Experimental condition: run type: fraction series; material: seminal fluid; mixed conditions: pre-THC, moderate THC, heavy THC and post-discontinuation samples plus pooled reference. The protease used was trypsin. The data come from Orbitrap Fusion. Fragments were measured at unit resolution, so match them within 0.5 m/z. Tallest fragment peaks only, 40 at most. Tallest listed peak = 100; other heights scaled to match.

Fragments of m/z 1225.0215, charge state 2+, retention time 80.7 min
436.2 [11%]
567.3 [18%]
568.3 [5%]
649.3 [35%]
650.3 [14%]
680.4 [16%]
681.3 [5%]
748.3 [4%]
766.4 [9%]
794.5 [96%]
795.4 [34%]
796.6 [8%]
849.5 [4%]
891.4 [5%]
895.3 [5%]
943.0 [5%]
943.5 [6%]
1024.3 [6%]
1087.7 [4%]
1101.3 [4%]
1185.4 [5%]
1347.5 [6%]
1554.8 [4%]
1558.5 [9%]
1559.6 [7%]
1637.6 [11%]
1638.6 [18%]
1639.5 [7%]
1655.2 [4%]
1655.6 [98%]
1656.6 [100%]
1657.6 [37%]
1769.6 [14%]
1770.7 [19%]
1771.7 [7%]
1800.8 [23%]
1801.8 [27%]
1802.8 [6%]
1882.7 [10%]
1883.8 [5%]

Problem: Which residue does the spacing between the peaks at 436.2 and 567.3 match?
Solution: The gap is 131.1, which matches methionine (M), residue mass 131.0.

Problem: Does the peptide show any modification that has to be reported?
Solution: Yes (a TMTpro tag on the N-terminus, carbamidomethylation on C9 and carbamidomethylation on C15).

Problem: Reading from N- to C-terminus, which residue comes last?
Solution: R, arginine.

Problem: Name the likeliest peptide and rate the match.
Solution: {"[+304.2071]-MMLNPPNYC[+57.0215]EMDGQC[+57.0215]ER": "firm, 99%"}

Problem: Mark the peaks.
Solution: [(1656.6, "y13 isotope"), (1655.6, "y13"), (794.5, "b4"), (649.3, "y5"), (795.4, "b4 isotope"), (1801.8, "b12 isotope"), (1800.8, "b12"), (1770.7, "y14 isotope"), (1638.6, "y13-NH3"), (567.3, "b2"), (680.4, "b3"), (1769.6, "y14"), (650.3, "y5 isotope"), (1637.6, "y13-H2O"), (436.2, "b1"), (1882.7, "y15"), (766.4, "a4"), (1558.5, "y12"), (1559.6, "y12 isotope"), (1639.5, "y13-NH3 isotope"), (1347.5, "y10"), (1024.3, "y8"), (1883.8, "y15 isotope"), (895.3, "y7"), (568.3, "b2 isotope"), (891.4, "b5"), (681.3, "b3 isotope"), (1554.8, "b10")]